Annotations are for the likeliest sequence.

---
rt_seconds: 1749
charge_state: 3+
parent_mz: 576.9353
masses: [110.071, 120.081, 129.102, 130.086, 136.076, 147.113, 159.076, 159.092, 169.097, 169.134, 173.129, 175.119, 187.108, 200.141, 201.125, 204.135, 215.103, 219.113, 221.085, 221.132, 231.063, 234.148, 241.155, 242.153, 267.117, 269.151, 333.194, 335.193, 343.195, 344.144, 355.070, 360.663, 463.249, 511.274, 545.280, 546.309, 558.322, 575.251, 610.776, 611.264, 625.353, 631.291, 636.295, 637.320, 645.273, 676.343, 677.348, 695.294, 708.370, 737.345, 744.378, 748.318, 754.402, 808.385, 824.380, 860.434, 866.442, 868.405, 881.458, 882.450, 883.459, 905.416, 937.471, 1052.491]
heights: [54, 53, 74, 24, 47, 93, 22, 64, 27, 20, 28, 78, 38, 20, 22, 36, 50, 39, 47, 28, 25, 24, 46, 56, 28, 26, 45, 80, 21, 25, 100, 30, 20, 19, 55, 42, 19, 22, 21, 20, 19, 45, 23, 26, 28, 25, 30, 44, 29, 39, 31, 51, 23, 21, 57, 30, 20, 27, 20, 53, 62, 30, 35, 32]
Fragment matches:
- 110.071: immonium H
- 120.081: immonium F
- 129.102: y1-H2O
- 130.086: y1-NH3
- 147.113: y1
- 187.108: y2-NH3
- 204.135: y2
- 333.194: y3-H2O
- 575.251: b10++
- 610.776: b11++
- 611.264: b5
- 645.273: b12-H2O++
- 708.370: y8
- 748.318: b6
- 868.405: y9
Proposed peptide: (-17.03)-QFNHTHIC(+57.02)AGASAFGK [confident]
Modifications: cyclisation to pyroglutamate on the N-terminus and carbamidomethylation on C8; Formula: C76H109N23O22S; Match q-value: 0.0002; Protein: Electron transfer flavoprotein subunit alpha, mitochondrial (ETFA, Q2KJE4); Residues: 102-117; Neutral mass: 1727.784 Da

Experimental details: The origin of the sample is Bos taurus. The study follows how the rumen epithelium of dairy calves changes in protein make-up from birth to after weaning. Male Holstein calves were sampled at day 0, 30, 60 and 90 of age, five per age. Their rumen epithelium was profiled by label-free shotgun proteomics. Protein cleavage by trypsin. Data were collected with HCD fragmentation on Q Exactive HF.